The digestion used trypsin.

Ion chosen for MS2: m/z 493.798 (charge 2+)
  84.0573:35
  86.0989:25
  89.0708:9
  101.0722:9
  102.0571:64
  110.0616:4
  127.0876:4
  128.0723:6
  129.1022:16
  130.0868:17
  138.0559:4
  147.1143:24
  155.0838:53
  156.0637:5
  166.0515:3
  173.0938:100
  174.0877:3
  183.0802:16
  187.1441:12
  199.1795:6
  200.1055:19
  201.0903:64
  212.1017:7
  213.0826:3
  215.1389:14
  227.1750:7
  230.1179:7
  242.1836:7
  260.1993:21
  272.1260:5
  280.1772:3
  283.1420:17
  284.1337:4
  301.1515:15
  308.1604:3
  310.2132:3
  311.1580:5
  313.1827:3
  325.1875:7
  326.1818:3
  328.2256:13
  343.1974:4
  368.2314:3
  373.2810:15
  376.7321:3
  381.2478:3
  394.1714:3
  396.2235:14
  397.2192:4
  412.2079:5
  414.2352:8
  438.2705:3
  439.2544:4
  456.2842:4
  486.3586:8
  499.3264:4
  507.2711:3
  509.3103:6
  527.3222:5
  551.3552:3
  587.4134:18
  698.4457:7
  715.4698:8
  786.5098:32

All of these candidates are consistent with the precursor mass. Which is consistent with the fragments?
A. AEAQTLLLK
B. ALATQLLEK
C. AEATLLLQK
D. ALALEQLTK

A - AEAQTLLLK.

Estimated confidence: confident
Fragment assignments: y1+ (147.1143) | y2+ (260.1993) | y3+ (373.2810) | y4+ (486.3586) | y5+ (587.4134) | y6+ (715.4698) | y7+ (786.5098) | b2+ (201.0903) | b3+ (272.1260) | y1-H2O+ (129.1022) | y1-NH3+ (130.0868) | y2-H2O+ (242.1836) | y6-NH3+ (698.4457) | b2-H2O+ (183.0802) | a2+ (173.0938) | internal-TL-CO (187.1441) | internal-LL-CO (199.1795) | internal-AQ (200.1055) | internal-QT-H2O (212.1017) | internal-TL (215.1389) | internal-LL (227.1750) | internal-QT (230.1179) | internal-AQT-H2O (283.1420) | internal-AQT (301.1515) | internal-TLL-H2O (310.2132) | internal-QTL-H2O (325.1875) | internal-TLL (328.2256) | internal-QTL (343.1974) | internal-AQTL (414.2352) | internal-QTLL (456.2842) | imm(L/I) (86.0989) | imm(Q) (101.0722) | imm(E) (102.0571)